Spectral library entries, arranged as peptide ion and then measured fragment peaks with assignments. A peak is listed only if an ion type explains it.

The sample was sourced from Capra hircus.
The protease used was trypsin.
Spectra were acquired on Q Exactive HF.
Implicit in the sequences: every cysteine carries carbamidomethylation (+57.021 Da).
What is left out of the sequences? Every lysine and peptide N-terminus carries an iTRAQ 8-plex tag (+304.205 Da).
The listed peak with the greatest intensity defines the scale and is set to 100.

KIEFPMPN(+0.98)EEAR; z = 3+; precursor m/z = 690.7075
102.06 <20> immonium E
112.09 <9> immonium R-NH3
158.09 <19> y1-NH3
175.12 <47> y1
246.16 <50> y2
342.13 <11> int PN(+0.98)E
369.26 <100> b1++
375.20 <10> y3
425.80 <29> b2++
486.23 <11> y4-H2O
490.32 <72> b3++
504.24 <94> y4
563.86 <29> b4++
602.24 <9> y5-NH3
619.27 <34> y5
699.30 <19> y6-NH3
716.32 <37> y6
737.51 <14> b1
944.42 <42> y8
1091.48 <11> y9
Estimated probability: 0.99